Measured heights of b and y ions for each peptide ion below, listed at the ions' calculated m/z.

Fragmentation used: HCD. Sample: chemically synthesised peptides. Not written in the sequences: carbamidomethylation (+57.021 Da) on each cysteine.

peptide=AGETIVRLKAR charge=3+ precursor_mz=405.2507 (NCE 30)
129.0659 90 b2
175.1190 40 y1
246.1561 10 y2
258.1085 20 b3
322.2217 30 y5 2+
371.7560 80 y6 2+
374.2510 10 y3
428.2980 120 y7 2+
478.8218 490 y8 2+
487.3351 20 y4
543.3431 400 y9 2+
571.8538 999 y10 2+

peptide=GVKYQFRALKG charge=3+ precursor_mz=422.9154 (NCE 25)
157.0972 80 b2
204.1343 60 y2
346.2161 10 y6 2+
388.2554 10 y4
410.2454 50 y7 2+
440.2454 30 b7 2+
448.2554 10 b4
475.7640 40 b8 2+
491.7771 509 y8 2+
532.3060 170 b9 2+
555.8246 999 y9 2+
596.3535 20 b10 2+
691.4250 40 y6
819.4835 60 y7
982.5469 60 y8

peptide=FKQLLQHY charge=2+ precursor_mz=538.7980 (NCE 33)
182.0812 450 y1
276.1707 130 b2
319.1401 999 y2
404.2292 90 b3
447.1987 130 y3
448.2610 140 b7 2+
517.3133 120 b4
560.2827 210 y4
630.3973 160 b5
673.3668 240 y5
758.4559 330 b6
801.4254 220 y6
895.5148 110 b7

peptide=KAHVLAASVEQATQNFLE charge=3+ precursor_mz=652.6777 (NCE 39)
148.0604 999 y1
261.1445 400 y2
337.1983 70 b3
389.7321 50 b8 2+
436.2667 80 b4
503.7876 70 b10 2+
549.3508 80 b5
567.8170 60 b11 2+
603.3355 60 b12 2+
620.3879 70 b6
653.8593 60 b13 2+
691.4250 80 b7
778.4570 100 b8
877.5254 70 b9
1006.5680 70 b10
1134.6266 50 b11

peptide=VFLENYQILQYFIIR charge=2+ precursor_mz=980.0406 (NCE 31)
175.1190 390 y1
247.1441 649 b2
288.2030 90 y2
360.2282 110 b3
401.2871 90 y3
548.3555 250 y4
711.4188 260 y5
766.3770 70 b6
839.4774 390 y6
952.5615 999 y7
1065.6455 470 y8
1193.7041 759 y9
1356.7675 380 y10
1470.8103 230 y11
1599.8529 240 y12

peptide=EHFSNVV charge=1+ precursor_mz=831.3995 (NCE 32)
267.1088 999 b2
414.1772 839 b3
501.2092 160 b4
615.2521 270 b5
702.3569 60 y6
714.3206 390 b6

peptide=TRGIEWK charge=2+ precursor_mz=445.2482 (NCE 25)
147.1128 230 y1
258.1561 30 b2
315.1775 30 b3
333.1921 549 y2
372.1954 10 b6 2+
428.2616 60 b4
462.2347 10 y3
557.3042 999 b5
632.3402 40 y5
743.3835 380 b6

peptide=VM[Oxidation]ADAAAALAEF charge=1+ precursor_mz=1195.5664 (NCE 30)
166.0863 160 y1
247.1111 250 b2
318.1482 330 b3
433.1751 460 b4
504.2122 410 b5
575.2494 759 b6
646.2865 919 b7
717.3236 999 b8
830.4077 400 b9
901.4448 130 b10
1030.4874 50 b11

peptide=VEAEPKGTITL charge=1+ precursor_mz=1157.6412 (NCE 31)
229.1183 80 b2
300.1554 50 b3
429.1980 60 b4
654.3457 50 b6
711.3672 50 b7
729.4505 999 y7
812.4149 290 b8
858.4931 70 y8
925.4989 230 b9
929.5302 110 y9
1026.5466 70 b10

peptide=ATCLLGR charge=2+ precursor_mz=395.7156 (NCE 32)
173.0921 180 b2
175.1190 220 y1
232.1404 330 y2
309.6732 80 y5 2+
333.1227 40 b3
345.2245 759 y3
360.1971 30 y6 2+
458.3085 809 y4
618.3392 999 y5
719.3868 80 y6

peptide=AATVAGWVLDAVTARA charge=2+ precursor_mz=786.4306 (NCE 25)
143.0815 30 b2
244.1292 260 b3
317.1932 100 y3
343.1976 300 b4
414.2347 240 b5
471.2562 100 b6
588.3464 160 y6
615.3355 40 y12 2+
657.3355 180 b7
664.8697 50 y13 2+
703.3734 380 y7
715.3936 80 y14 2+
741.9068 100 b15 2+
756.4039 150 b8
816.4574 789 y8
869.4880 70 b9
915.5258 769 y9
984.5149 50 b10
1101.6051 370 y10
1158.6266 999 y11
1229.6637 649 y12
1328.7321 40 y13

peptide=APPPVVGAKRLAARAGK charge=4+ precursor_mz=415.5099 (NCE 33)
147.1128 20 y1
169.0972 200 b2
266.1499 20 b3
366.9000 20 y11 3+
399.9228 50 y12 3+
432.9456 20 y13 3+
462.2711 20 b5
465.2965 519 y14 3+
487.3007 20 b10 2+
497.6475 829 y15 3+
521.3356 40 y10 2+
529.9984 30 y16 3+
549.8464 400 y11 2+
573.3467 10 y6
599.3806 749 y12 2+
648.9148 440 y13 2+
686.4308 30 y7
697.4412 999 y14 2+
745.9675 40 y15 2+

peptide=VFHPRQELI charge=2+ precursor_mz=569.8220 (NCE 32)
132.1019 40 y1
245.1860 20 y2
247.1441 30 b2
384.2030 280 b3
446.7536 320 y7 2+
447.7327 110 b7 2+
504.2747 40 b8 2+
520.2878 40 y8 2+
658.3882 40 y5
755.4410 999 y6
892.4999 270 y7
894.4581 80 b7
1007.5421 20 b8
1039.5684 50 y8